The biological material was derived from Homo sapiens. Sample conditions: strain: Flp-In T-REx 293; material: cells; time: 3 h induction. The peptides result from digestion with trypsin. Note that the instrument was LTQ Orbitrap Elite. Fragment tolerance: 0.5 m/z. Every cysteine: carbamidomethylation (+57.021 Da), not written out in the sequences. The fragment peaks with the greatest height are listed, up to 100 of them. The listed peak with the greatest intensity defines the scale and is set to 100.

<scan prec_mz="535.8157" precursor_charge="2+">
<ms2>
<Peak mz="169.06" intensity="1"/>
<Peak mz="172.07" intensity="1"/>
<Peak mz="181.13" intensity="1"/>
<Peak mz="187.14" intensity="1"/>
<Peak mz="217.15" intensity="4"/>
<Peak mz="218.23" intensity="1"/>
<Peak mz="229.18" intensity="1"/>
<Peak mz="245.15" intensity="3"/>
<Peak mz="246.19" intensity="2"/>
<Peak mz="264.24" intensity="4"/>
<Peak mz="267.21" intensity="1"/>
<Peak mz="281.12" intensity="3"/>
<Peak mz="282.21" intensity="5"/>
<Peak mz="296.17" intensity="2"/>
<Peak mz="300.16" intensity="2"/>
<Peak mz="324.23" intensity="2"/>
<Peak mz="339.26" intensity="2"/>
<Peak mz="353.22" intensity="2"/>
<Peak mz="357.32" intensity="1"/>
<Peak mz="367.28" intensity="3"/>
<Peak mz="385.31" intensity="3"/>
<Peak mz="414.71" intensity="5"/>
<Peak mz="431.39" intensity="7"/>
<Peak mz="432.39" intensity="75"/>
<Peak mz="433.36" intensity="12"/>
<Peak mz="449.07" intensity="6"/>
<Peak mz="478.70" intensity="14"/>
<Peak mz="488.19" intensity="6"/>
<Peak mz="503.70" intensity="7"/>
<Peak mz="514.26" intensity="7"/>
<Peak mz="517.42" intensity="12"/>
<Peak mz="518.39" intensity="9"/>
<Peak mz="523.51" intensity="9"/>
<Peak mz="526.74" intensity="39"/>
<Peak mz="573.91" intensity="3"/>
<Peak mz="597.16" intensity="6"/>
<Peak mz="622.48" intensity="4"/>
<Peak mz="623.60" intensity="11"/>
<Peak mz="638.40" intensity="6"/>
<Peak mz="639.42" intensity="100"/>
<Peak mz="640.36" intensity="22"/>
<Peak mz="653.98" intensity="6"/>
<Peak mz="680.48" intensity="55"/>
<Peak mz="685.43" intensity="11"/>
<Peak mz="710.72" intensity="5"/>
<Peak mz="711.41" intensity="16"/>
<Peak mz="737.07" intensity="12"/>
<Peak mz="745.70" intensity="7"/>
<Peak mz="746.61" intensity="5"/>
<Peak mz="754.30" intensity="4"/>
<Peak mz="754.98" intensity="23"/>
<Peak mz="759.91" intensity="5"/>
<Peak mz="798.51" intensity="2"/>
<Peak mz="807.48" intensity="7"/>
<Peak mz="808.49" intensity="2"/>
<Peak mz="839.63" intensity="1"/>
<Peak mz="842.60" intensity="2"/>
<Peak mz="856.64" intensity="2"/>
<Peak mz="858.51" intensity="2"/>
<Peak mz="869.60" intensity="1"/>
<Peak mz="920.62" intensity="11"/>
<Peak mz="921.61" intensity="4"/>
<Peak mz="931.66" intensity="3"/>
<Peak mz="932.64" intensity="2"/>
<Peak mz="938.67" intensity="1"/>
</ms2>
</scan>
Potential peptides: {"DVFR(+6)DPALK(+4)": "probable, 95%"}
Elemental formula: C42[13C]6H73[2H]4N13O14
Monoisotopic mass: 1069.6165 Da
Precursor error: +0.3 ppm
Share of listed intensity explained: 50%
Protein: Large ribosomal subunit protein eL27 (RPL27, P61353)
Location: 99-107
Precursor neutral mass: 1069.617 Da
What each peak is: y2 (264.24); y4 (432.39); y8²⁺ (478.70); b5 (639.42); b7 (807.48); b8 (920.62); b5-NH3 (622.48); p-H2O²⁺ (526.74); y4 iso1 (433.36); b5 iso1 (640.36); b7 iso1 (808.49); b8 iso1 (921.61)